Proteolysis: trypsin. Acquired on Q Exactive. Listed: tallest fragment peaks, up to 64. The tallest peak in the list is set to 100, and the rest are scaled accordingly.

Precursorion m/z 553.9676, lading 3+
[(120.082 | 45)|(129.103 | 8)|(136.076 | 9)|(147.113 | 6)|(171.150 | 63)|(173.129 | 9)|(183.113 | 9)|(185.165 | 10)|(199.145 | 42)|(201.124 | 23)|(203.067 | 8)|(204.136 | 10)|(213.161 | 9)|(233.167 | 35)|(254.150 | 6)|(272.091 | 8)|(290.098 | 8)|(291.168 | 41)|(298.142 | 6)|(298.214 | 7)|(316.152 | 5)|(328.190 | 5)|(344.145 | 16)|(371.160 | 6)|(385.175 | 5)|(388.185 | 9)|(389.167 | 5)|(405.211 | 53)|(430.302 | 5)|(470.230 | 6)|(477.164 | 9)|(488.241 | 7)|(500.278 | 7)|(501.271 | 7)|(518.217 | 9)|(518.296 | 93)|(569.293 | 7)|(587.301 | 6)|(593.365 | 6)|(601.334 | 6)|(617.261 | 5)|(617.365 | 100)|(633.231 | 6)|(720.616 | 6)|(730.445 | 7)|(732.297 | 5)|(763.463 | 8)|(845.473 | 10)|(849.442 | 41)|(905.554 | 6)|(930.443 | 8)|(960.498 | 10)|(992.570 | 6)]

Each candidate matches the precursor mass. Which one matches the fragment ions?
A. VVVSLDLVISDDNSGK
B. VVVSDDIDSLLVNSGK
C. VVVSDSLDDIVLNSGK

C, sequence VVVSDSLDDIVLNSGK. Totals of matched b and y ions: 6 for A, 10 for B and 14 for C.

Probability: 0.99
What each peak is:
- y6, 617.37
- y5, 518.30
- a2, 171.15
- y4, 405.21
- b2, 199.15
- y3, 291.17
- internal-SL, 201.12
- internal-LDD, 344.15
- y2, 204.14
- y9, 960.50
- internal-IV-28, 185.17
- y8, 845.47
- y4-17, 388.19
- internal-IV, 213.16
- internal-SL-28, 173.13
- internal-SL-18, 183.11
- internal-SD, 203.07
- internal-SDS-18, 272.09
- internal-SDS, 290.10
- y1-18, 129.10
- b9, 930.44
- b5, 500.28
- y7, 730.45
- b6-18, 569.29
- y5-17, 501.27
- b3, 298.21
- y1, 147.11
- b6, 587.30
- internal-DSL-18, 298.14
- internal-DSL, 316.15
- internal-VSDS, 389.17
- internal-DIV, 328.19